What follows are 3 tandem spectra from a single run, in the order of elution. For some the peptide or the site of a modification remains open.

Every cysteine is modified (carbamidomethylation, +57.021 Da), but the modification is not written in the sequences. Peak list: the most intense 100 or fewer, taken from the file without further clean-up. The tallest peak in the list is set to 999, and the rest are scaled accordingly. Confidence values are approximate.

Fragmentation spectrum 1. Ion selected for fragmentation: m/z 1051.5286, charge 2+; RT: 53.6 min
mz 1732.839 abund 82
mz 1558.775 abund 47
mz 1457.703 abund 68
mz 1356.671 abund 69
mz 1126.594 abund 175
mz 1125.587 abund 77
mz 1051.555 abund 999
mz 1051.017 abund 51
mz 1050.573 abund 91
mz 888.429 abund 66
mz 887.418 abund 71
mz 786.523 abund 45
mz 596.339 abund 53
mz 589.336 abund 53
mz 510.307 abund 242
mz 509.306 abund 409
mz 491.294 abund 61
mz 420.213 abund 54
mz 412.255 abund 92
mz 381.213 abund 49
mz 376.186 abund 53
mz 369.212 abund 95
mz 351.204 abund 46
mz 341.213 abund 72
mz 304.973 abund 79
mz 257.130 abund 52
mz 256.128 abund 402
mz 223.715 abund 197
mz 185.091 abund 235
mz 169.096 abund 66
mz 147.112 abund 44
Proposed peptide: SPALSSTTTEPTSLMSPPPAK with an M+2 precursor (fairly confident)
Annotated peaks: [(147.112, "y1"), (169.096, "int. PA"), (185.091, "b2"), (256.128, "b3"), (257.130, "b3 isotope"), (351.204, "b4-H2O"), (369.212, "b4"), (412.255, "y4"), (509.306, "y5"), (510.307, "y5 isotope"), (596.339, "y6"), (1125.587, "y11"), (1126.594, "y11 isotope")]

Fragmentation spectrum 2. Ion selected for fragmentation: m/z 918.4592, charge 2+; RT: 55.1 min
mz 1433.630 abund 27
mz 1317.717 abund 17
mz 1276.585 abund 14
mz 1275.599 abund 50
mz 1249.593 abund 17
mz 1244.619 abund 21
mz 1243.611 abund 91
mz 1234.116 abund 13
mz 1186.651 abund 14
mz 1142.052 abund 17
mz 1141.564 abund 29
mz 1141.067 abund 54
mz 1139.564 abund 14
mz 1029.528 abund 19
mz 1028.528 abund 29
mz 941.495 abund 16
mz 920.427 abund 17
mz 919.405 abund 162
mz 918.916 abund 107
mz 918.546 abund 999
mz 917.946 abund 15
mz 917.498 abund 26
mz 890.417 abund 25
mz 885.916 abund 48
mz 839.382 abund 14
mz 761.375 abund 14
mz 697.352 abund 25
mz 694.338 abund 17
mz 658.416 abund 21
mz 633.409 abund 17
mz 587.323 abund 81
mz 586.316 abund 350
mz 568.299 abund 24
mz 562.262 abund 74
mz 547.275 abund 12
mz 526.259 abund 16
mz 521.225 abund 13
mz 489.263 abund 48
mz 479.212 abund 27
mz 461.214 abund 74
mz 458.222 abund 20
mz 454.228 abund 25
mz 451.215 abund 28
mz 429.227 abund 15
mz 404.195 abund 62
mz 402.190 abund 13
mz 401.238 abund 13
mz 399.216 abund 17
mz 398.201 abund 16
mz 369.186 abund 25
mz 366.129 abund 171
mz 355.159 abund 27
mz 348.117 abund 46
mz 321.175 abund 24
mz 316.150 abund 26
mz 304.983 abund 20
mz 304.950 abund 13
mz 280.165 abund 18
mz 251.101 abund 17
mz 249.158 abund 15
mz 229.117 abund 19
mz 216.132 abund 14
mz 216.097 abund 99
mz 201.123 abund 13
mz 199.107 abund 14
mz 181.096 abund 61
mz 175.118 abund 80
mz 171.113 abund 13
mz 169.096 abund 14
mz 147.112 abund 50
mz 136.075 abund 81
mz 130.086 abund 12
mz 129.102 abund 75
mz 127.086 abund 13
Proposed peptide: YSDLLSQSLNQPPASSK with an M+1 precursor (confident)
Annotated peaks: [(129.102, "y1-H2O"), (130.086, "y1-NH3"), (136.075, "immonium Y"), (147.112, "y1"), (169.096, "int. PA"), (201.123, "int. LS"), (216.097, "int. SQ"), (216.132, "y2-H2O"), (229.117, "int. DL"), (251.101, "b2"), (316.150, "int. SDL"), (321.175, "y3"), (348.117, "b3-H2O"), (366.129, "b3"), (451.215, "a4"), (479.212, "b4"), (489.263, "y5"), (568.299, "y6-H2O"), (586.316, "y6"), (587.323, "y6 isotope"), (697.352, "y7-NH3"), (941.495, "y9"), (1028.528, "y10"), (1029.528, "y10 isotope"), (1139.564, "y11-NH3"), (1243.611, "y12"), (1244.619, "y12 isotope"), (1249.593, "b11")]

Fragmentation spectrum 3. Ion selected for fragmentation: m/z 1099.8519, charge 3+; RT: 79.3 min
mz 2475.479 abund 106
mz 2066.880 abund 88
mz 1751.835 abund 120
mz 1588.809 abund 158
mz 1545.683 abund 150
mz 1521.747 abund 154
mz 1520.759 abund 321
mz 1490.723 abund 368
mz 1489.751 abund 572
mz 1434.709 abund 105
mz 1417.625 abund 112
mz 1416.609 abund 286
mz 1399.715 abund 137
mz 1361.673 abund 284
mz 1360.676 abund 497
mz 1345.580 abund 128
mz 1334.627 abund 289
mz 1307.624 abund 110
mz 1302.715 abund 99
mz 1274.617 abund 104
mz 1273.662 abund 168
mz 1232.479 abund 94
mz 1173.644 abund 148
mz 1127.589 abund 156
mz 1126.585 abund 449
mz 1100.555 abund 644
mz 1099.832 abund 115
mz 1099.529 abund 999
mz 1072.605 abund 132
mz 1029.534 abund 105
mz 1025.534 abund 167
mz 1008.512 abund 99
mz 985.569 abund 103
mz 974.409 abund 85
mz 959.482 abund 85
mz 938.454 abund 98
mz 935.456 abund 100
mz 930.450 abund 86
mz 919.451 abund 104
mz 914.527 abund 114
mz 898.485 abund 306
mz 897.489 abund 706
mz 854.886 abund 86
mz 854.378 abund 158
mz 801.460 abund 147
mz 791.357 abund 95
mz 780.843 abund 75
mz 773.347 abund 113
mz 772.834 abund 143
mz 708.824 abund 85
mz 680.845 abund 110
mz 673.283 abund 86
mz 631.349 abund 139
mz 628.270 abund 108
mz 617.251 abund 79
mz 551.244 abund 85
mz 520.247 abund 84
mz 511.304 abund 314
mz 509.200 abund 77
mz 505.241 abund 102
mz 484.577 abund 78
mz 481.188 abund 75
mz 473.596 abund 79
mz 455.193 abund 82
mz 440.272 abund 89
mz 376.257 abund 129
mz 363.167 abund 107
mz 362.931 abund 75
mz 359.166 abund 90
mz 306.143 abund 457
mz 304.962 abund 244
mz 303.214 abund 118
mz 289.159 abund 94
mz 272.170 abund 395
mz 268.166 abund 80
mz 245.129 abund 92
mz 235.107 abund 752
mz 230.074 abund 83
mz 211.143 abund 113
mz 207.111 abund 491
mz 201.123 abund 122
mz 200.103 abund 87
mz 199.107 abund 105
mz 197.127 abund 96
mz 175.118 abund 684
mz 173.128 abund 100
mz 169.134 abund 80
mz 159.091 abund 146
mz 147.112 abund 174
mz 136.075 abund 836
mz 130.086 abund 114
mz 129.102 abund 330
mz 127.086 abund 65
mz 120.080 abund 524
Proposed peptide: AYAAN[Deamidated]SHQEQMLAQYVESFTQGSIEAHKR with an M+2 precursor (tentative); else AYAANSHQ[Deamidated]EQMLAQYVESFTQGSIEAHKR with an M+2 precursor (doubtful); else AYAANSHQEQ[Deamidated]MLAQYVESFTQGSIEAHKR with an M+2 precursor (doubtful)
Annotated peaks, assuming the first: [(120.080, "immonium F"), (136.075, "immonium Y"), (173.128, "int. SI-CO"), (175.118, "y1"), (200.103, "int. AQ"), (201.123, "int. SI"), (207.111, "a2"), (235.107, "b2"), (245.129, "int. ML"), (303.214, "y2"), (306.143, "b3"), (359.166, "b4-H2O"), (363.167, "int. AQY"), (440.272, "y3"), (511.304, "y4"), (551.244, "b10 2+"), (673.283, "b12 2+"), (680.845, "y12 2+"), (708.824, "b13 2+"), (772.834, "b14 2+"), (854.378, "b15 2+"), (854.886, "b15 2+ isotope"), (897.489, "y8"), (898.485, "y8 isotope"), (1008.512, "y9-NH3"), (1025.534, "y9"), (1126.585, "y10"), (1127.589, "y10 isotope"), (1232.479, "b11"), (1273.662, "y11"), (1345.580, "b12"), (1360.676, "y12"), (1361.673, "y12 isotope"), (1416.609, "b13"), (1417.625, "b13 isotope"), (1489.751, "y13"), (1588.809, "y14"), (1751.835, "y15")]

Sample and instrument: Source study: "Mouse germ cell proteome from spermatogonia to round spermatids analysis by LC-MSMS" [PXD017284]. The sample was taken from Mus musculus. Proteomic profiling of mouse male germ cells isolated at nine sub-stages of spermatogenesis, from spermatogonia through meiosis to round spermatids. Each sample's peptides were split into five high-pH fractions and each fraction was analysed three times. Digestion protease: trypsin. Peptides were fragmented with HCD and the spectra were recorded on Q Exactive HF.